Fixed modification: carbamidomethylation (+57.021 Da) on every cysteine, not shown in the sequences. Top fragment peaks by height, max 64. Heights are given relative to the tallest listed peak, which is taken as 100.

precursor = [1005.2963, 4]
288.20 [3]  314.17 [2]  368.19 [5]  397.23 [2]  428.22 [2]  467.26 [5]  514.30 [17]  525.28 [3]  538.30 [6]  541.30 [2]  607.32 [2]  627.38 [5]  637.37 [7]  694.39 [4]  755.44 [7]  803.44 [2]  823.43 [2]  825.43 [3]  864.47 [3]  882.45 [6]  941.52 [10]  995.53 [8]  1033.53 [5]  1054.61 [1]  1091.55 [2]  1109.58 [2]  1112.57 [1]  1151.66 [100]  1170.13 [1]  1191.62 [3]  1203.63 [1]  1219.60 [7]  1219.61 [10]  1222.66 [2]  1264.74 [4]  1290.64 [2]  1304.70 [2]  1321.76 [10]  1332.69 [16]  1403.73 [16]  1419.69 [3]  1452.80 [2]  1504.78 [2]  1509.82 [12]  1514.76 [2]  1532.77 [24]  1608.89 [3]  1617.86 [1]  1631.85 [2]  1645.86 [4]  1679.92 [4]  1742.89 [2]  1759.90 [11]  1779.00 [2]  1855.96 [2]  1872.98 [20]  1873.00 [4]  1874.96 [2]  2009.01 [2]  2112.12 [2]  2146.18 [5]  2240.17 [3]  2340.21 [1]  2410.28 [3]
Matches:
1) LQVEHPVTEWIAEINLPAAQVAVGMGIPLWQIPEIR (0.50)
2) LQVEHPVTEWIAEINLPAAQVAVGMGIPLWQIPELR (0.50)
Neutral mass: 4017.156 Da
Annotated peaks under the best match:
ion	m/z
y2	288.20
IAE internal	314.17
PAAQ internal	368.19
AEIN internal	428.22
PAAQV internal	467.26
y4	514.30
PLWQ internal	525.28
PAAQVA internal	538.30
b5	607.32
y5	627.38
y6	755.44
b7	803.44
b14 2+	823.43
y7	941.52
b9	1033.53
y8	1054.61
y9	1151.66
b21 2+	1170.13
a10	1191.62
b10	1219.61
y10	1264.74
a11	1304.70
y11	1321.76
b11	1332.69
b12	1403.73
y12	1452.80
a13	1504.78
y13	1509.82
b13-H2O	1514.76
b13	1532.77
y14	1608.89
a14	1617.86
b14	1645.86
y15	1679.92
b15-NH3	1742.89
b15	1759.90
y16	1779.00
b16-NH3	1855.96
b16	1872.98
b19	2112.12
y20	2146.18
b20	2240.17
b22	2410.28

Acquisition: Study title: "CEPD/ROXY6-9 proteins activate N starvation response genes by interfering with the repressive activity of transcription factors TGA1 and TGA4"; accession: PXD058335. The origin of the sample is Arabidopsis thaliana. Experimental condition: strain: Col-0; material: root; treatment: biotin 150 µM, 1 h; extract: streptavidin pull-down of biotinylated proteins. Protein cleavage by trypsin. Instrument: Q Exactive HF. Processing: isotope clusters collapsed and converted to charge 1; other peaks left as measured.